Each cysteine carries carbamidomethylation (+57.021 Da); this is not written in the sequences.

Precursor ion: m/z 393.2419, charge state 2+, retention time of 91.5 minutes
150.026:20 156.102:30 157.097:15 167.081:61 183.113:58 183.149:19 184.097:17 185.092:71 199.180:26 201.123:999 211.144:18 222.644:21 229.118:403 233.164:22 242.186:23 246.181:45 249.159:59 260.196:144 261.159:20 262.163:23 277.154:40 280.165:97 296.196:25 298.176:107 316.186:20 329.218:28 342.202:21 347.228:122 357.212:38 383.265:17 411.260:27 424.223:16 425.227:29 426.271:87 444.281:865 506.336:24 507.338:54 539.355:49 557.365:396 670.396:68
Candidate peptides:
  DLIPSLK (confident)
Precursor mass error: -0.3 ppm
Intensity explained: 85%
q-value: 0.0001
Protein: Uncharacterized protein aq_1850 (aq_1850, O67702)
Precursor neutral mass: 784.469 Da
Interpreted peaks:
150.026 20 unknown
156.102 30 unknown
157.097 15 int PS-CO
167.081 61 int PS-H2O
183.113 58 unknown
183.149 19 int IP-CO
184.097 17 unknown
185.092 71 int PS
199.180 26 unknown
201.123 999 a2
211.144 18 int IP
222.644 21 y4 2+
229.118 403 b2
233.164 22 unknown
242.186 23 y2-H2O
246.181 45 unknown
249.159 59 unknown
260.196 144 y2
261.159 20 unknown
262.163 23 unknown
277.154 40 unknown
280.165 97 int IPS-H2O
296.196 25 unknown
298.176 107 int IPS
316.186 20 unknown
329.218 28 y3-H2O
342.202 21 b3
347.228 122 y3
357.212 38 unknown
383.265 17 unknown
411.260 27 int LIPS
424.223 16 unknown
425.227 29 unknown
426.271 87 y4-H2O
444.281 865 y4
506.336 24 unknown
507.338 54 unknown
539.355 49 y5-H2O
557.365 396 y5
670.396 68 unknown

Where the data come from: The sample analysed here came from Aquifex aeolicus. Conditions of this sample: strain: VF5; material: cells; medium: SME mineral medium with thiosulfate under H2/CO2; time: late exponential phase; extract: total protein extract (5% SDS), S-Trap digestion. Digestion enzyme: trypsin. Instrument = Q Exactive; fragmentation = HCD.